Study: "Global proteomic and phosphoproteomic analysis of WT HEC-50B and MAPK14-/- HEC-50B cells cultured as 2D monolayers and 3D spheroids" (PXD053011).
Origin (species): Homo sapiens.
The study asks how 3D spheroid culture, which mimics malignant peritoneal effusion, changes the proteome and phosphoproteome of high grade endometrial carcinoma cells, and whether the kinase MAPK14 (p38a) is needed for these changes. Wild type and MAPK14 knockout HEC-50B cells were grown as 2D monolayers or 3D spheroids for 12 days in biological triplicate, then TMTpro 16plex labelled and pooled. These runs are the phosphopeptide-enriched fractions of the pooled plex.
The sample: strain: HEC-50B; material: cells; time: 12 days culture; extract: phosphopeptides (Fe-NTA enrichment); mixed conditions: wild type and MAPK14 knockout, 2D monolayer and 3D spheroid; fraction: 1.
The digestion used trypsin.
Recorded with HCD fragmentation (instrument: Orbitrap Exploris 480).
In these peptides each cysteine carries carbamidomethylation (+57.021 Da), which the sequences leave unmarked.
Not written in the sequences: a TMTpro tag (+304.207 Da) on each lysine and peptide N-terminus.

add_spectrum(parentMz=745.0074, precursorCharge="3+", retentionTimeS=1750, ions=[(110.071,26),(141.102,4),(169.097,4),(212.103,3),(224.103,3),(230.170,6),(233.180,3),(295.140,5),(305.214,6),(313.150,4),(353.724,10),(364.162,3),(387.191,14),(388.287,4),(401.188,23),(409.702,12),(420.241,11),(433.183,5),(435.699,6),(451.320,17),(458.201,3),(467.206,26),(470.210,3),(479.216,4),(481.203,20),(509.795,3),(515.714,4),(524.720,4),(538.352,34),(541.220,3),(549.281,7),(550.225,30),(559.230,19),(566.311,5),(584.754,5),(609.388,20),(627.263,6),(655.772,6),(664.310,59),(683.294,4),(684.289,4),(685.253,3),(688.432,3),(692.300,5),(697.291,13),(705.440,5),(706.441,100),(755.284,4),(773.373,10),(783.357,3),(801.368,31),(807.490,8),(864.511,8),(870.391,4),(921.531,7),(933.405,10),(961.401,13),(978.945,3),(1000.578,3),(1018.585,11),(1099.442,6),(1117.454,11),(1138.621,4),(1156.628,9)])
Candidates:
1) DEDHCSS[+79.9663]PGGTPASK | 0.80
2) DEDHCS[+79.9663]SPGGTPASK | 0.15
Annotated peaks (best match): 706.44 y4; 664.31 b3; 538.35 y2; 801.37 b4; 110.07 immonium H; 401.19 b4 2+; 609.39 y3; 481.20 b5 2+; 559.23 b7-H3PO4 2+; 451.32 y1; 961.40 b5; 420.24 b1; 1117.45 b7-H3PO4; 1018.59 y8; 933.41 a5; 773.37 a4; 353.72 y4 2+; 864.51 y6; 807.49 y5; 921.53 y7; 549.28 b2; 305.21 tag ion; 169.10 int. PA; 141.10 int. PA-CO; 313.15 int. PGGT; 524.72 b6 2+; 515.71 b6-H2O 2+; 755.28 b11-H2O 2+; 688.43 y4-H2O; 509.80 y8 2+; 783.36 b4-H2O; 212.10 int. PGG; 1000.58 y8-H2O; 685.25 b9 2+